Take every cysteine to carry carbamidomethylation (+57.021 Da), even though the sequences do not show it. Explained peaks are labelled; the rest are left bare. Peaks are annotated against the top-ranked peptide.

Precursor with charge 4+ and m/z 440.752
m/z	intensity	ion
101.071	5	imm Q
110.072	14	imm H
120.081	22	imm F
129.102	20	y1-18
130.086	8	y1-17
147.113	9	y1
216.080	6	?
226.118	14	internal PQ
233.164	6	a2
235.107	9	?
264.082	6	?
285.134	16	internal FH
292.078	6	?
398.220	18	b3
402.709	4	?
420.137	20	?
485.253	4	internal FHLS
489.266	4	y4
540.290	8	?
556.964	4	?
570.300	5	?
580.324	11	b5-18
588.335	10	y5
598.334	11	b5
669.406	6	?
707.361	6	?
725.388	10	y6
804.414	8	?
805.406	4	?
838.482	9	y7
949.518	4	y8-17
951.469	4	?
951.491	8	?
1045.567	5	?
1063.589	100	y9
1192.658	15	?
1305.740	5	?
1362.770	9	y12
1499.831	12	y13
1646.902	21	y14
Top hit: IFHLSVPQIHVNLDK
Reliability: high
Monoisotopic mass: 1758.9781 Da
Explained intensity: 72%
Bond coverage: 10 of 14
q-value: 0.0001
Source protein: A-kinase anchor protein 11 (AKAP11, Q9UKA4)
Order taken from the database: L4-S5, P7-Q8, N12-D14

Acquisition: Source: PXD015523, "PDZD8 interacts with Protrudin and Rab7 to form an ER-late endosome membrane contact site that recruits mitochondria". Sample species: Homo sapiens. Conditions of this sample: strain: HCT116; material: cells; treatment: DSP crosslinking; extract: immunoprecipitation, on-bead tryptic digest. Protease for the digest: trypsin. Spectrometer: Q Exactive Plus. Processing: isotope clusters collapsed and converted to charge 1; other peaks left as measured.